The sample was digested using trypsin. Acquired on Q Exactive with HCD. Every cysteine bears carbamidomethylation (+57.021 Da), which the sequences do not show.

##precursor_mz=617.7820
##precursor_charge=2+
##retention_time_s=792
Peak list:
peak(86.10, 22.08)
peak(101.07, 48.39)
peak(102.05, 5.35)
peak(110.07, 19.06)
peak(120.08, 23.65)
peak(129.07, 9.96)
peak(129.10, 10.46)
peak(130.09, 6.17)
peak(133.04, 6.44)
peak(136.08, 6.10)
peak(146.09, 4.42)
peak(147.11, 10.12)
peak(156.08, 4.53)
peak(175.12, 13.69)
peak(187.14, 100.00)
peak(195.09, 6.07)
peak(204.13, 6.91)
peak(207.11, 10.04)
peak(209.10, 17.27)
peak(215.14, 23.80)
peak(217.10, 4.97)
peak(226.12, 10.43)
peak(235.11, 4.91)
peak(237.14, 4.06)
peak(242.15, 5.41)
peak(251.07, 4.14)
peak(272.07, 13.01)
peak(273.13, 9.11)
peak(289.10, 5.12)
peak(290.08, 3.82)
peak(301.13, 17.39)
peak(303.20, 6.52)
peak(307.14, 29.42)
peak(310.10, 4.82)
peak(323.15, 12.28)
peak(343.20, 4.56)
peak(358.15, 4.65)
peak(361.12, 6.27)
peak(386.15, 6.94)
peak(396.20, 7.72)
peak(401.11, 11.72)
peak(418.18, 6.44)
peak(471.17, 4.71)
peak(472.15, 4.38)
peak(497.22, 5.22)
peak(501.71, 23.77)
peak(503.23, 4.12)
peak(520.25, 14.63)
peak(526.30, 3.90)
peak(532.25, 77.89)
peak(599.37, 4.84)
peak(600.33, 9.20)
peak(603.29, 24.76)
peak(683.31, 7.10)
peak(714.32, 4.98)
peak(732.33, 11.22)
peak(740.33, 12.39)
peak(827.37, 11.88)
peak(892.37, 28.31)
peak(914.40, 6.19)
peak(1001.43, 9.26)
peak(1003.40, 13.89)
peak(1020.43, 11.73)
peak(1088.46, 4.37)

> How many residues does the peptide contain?
10 residues.

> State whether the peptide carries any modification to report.
Nope.

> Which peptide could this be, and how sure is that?
TLQCEAPQCK - confident

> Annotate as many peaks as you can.
147.11: y(1); 307.14: y(2); 532.25: y(4); 603.29: y(5); 732.33: y(6); 892.37: y(7); 1020.43: y(8); 215.14: b(2); 343.20: b(3); 503.23: b(4); 129.10: y(1)-H2O; 130.09: y(1)-NH3; 714.32: y(6)-H2O; 1003.40: y(8)-NH3; 501.71: y(8)-H2O²⁺; 187.14: a(2); 226.12: int(PQ); 242.15: int(LQ); 272.07: int(CE-H2O); 289.10: int(QC); 290.08: int(CE); 361.12: int(CEA); 386.15: int(PQC); 86.10: imm. L/I; 101.07: imm. Q; 102.05: imm. E; 133.04: imm. C(cam)
Further peaks fit a co-eluting peptide: FSSSSGYGGGSSR [z=2] - 175.12: y(1); 235.11: b(2); 520.25: y(6); 683.31: y(7); 740.33: y(8); 827.37: y(9); 914.40: y(10); 1001.43: y(11); 1088.46: y(12)